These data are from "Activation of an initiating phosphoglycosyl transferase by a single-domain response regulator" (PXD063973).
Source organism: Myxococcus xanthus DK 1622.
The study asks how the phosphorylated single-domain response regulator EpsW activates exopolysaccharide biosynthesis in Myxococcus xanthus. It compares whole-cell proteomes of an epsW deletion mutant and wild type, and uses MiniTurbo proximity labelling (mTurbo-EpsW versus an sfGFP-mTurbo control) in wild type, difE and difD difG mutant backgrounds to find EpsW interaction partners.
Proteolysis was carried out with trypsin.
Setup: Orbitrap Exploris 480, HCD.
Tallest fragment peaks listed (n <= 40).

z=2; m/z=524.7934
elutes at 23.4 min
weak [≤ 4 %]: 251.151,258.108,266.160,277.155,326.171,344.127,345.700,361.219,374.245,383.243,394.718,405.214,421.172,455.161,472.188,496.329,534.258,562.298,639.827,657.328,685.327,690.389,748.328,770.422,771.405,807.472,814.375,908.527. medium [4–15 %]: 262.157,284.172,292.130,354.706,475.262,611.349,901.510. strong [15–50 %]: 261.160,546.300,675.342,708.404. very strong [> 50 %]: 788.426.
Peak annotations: y7 (788.426), y6 (675.342), b2 (261.160), y5 (546.300), y4 (475.262), y8 (901.510), y7 2+ (394.718), b3 (374.245), y6-H2O (657.328), y7-NH3 (771.405), y3 (361.219)
Candidate: FLLEANVSR (0.99)
Formula: C47H77N13O14
Theoretical neutral mass: 1047.5713 Da
Precursor error: +0.9 ppm
Cleavages seen: 6 of 8
Taxon: Myxococcus xanthus
Neutral mass: 1047.572 Da
Specificity: one end was not made by the enzyme
Order taken from the database: V7-R9